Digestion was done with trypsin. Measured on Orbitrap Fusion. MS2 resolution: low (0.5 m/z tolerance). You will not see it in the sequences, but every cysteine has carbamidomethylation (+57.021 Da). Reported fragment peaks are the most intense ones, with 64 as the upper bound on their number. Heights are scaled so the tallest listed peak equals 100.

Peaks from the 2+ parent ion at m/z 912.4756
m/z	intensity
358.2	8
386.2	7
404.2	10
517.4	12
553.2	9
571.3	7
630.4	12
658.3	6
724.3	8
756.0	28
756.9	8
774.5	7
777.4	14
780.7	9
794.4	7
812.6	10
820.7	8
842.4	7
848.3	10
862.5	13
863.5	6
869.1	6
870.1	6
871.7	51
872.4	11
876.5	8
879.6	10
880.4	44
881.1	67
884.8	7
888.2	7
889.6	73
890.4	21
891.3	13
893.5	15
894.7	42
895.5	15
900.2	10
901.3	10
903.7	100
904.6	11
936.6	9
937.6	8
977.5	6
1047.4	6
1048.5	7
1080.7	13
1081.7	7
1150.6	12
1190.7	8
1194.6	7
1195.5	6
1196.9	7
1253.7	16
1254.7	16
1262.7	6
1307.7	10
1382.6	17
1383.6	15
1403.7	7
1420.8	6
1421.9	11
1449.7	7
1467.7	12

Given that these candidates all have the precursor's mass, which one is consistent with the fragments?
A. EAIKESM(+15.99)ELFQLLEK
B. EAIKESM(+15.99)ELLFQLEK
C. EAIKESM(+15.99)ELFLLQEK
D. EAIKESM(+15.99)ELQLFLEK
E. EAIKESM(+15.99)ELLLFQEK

C - EAIKESM(+15.99)ELFLLQEK. Matches among the b and y ions: 13 for A, 13 for B, 17 for C, 11 for D and 13 for E.

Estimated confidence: firm, 99%
Peak labels:
m/z 404.2: y3+ +QEK
m/z 517.4: y4+ +L
m/z 630.4: y5+ +L
m/z 777.4: y6+ +F
m/z 1253.7: y10+
m/z 1382.6: y11+ +E
m/z 756.0: y12++ +K
m/z 812.6: y13++ +I
m/z 848.3: y14++ +A
m/z 571.3: b5+
m/z 658.3: b6+ +S
m/z 1047.4: b9+ +M(+15.99)EL
m/z 1194.6: b10+ +F
m/z 1307.7: b11+ +L
m/z 1420.8: b12+ +L
m/z 386.2: y3-H2O+
m/z 872.4: y7-H2O+
m/z 553.2: b5-H2O+
m/z 1403.7: b12-NH3+
m/z 903.7: precursor-H2O++
m/z 1195.5: b10+ iso1
m/z 1383.6: y11+ iso1